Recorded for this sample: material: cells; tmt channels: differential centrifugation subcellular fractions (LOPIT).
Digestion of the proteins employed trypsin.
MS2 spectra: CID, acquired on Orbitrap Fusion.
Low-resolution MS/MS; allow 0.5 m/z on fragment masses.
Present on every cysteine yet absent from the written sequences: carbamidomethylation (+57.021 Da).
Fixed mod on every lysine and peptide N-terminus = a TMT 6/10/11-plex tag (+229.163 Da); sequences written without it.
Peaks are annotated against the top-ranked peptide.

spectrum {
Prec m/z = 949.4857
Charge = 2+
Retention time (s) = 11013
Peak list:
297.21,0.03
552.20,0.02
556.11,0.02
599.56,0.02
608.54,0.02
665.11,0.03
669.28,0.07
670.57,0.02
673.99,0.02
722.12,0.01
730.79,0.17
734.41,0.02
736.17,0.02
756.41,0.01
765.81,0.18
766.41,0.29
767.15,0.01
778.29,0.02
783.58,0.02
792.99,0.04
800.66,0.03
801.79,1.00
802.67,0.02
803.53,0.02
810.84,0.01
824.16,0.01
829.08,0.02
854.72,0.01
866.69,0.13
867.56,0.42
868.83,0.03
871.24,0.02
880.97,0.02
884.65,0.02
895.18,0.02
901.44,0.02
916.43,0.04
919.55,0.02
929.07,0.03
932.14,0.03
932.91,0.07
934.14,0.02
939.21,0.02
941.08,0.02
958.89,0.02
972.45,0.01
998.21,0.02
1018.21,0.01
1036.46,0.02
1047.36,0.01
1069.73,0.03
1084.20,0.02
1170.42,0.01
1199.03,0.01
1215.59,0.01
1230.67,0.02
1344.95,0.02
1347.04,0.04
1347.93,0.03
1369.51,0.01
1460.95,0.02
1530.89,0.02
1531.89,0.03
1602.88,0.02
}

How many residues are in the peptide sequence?
A total of 15 residues.

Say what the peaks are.
b6-NH3 867.56 | b6-H2O 866.69 | b4 669.28 | y2 297.21 | b6 884.65 | b12 1530.89

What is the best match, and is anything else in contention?
NVLLSQEDSMLAAMF - very high, 99%

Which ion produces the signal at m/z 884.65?
m/z 884.65 is b6: the first 6 residues (NVLLSQ), charge 1+.